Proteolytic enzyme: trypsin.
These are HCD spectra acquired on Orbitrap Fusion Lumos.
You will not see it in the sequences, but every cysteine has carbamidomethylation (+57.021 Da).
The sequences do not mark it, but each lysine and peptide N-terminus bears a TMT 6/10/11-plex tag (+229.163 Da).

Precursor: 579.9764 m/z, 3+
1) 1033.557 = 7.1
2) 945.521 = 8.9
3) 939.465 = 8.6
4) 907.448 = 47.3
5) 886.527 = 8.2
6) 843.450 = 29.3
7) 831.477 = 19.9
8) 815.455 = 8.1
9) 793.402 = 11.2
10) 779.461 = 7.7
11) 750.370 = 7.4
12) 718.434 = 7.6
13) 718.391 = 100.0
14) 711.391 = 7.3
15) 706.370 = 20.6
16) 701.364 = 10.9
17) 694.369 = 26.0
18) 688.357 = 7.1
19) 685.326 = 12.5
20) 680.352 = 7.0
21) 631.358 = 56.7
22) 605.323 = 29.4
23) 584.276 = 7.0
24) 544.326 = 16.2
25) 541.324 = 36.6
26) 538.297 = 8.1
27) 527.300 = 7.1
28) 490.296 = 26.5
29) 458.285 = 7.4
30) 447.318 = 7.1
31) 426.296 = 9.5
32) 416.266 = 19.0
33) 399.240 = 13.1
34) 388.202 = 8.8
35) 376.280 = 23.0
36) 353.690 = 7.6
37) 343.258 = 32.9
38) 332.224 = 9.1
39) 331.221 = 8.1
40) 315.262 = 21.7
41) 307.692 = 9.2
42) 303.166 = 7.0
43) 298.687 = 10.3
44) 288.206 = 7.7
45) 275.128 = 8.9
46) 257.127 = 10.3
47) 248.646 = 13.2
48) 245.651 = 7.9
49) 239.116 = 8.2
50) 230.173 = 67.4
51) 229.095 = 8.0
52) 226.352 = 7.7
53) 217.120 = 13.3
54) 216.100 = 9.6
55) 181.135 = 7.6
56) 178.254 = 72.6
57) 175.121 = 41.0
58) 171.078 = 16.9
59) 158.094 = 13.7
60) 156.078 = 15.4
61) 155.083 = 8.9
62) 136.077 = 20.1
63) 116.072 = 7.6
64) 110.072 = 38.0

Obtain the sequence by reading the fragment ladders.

Precursor m/z 579.9764, charge 3+, neutral mass 1736.907 Da.

Starting from water plus a proton (19.018), the y series reads from the C-terminus:
y1 175.121: +156.103 = R
y2 288.206: +113.085 = L/I
y3 416.266: +128.060 = Q
y4 544.326: +128.060 = Q
y5 631.358: +87.032 = S
y6 718.391: +87.033 = S
y7 831.477: +113.086 = L/I
y8 945.521: +114.044 = N
From the final y ion to the full peptide (MH+): 792.39 = an unread stretch

b series, read from the N-terminus, starting from a proton (1.007):
b1 343.258: +342.251 = L/I with the terminal +229.16
b2 490.296: +147.038 = M(+15.99)
b3 605.323: +115.027 = D
b4 706.370: +101.047 = T
b5 793.402: +87.032 = S
b6 907.448: +114.046 = N

Assigned peptide IM(+15.99)DTSNLSSQQLR, theoretical mass 1736.893 Da. Telling L from I takes more than these masses.

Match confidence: almost certain
Assignments: 718.391 y6 | 230.173 intact tag | 631.358 y5 | 907.448 b6 | 175.121 y1 | 541.324 b3-CH4SO | 343.258 b1 | 605.323 b3 | 843.450 b6-CH4SO | 490.296 b2 | 315.262 a1 | 706.370 b4 | 831.477 y7 | 416.266 y3 | 544.326 y4 | 158.094 y1-NH3 | 399.240 y3-NH3 | 793.402 b5 | 701.364 y6-NH3 | 257.127 internal QQ | 216.100 internal SQ | 426.296 b2-CH4SO | 945.521 y8 | 288.206 y2 | 527.300 y4-NH3 | 688.357 b4-H2O